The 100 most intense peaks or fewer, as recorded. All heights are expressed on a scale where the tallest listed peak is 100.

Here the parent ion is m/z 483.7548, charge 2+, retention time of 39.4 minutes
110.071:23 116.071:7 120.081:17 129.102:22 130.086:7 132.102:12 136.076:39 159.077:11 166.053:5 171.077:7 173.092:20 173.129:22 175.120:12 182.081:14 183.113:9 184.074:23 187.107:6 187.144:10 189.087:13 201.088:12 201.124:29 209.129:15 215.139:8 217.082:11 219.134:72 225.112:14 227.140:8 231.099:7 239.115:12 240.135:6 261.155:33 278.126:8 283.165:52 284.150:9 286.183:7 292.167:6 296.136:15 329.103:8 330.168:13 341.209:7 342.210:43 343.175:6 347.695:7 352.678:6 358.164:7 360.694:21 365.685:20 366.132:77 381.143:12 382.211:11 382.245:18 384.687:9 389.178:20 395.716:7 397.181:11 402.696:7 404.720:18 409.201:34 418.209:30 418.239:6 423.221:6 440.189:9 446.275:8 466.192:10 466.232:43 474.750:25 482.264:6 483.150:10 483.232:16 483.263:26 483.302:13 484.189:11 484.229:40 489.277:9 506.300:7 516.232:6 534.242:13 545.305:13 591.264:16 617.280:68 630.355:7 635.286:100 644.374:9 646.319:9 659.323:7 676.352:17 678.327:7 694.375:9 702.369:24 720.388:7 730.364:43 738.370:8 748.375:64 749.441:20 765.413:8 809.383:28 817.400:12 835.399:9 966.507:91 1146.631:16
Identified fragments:
- y(1), 132.10
- y(2), 219.13
- y(7)++, 404.72
- b(2), 159.08
- b(3), 296.14
- b(4), 397.18
- b(5), 534.24
- b(6), 635.29
- b(7), 748.38
- b(8), 835.40
- b(8)++, 418.21
- y(2)-H2O, 201.12
- y(7)-H2O++, 395.72
- b(3)-H2O, 278.13
- b(5)-H2O, 516.23
- b(6)-H2O, 617.28
- b(7)-H2O, 730.36
- b(7)-H2O++, 365.69
- b(8)-H2O, 817.40
- b(8)-H2O++, 409.20
- precursor-H2O++, 474.75
- precursor, 966.51
- immonium H, 110.07
Match: SAHTHTLSL (almost certain, 99%)
Elemental formula: C41H67N13O14
Theoretical neutral mass: 965.4930 Da
Precursor mass error: +2.1 ppm
Cleavages seen: 7 of 8
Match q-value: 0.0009
From protein: Laminin subunit beta-2 (LAMB2, P55268)
Position in protein: 1394-1402
Organism: Homo sapiens
Precursor neutral mass: 965.495 Da
Residues the ladder does not order: S1-A2

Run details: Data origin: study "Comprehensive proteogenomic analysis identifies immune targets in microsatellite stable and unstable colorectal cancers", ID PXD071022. The sample originates from Homo sapiens. The sample: material: primary tumor tissue (colon); clinical group: colorectal adenocarcinoma; extract: HLA class I peptides (W6/32 immunoprecipitation). Digestion protocol: none (no protease). MS/MS acquired on Orbitrap Ascend.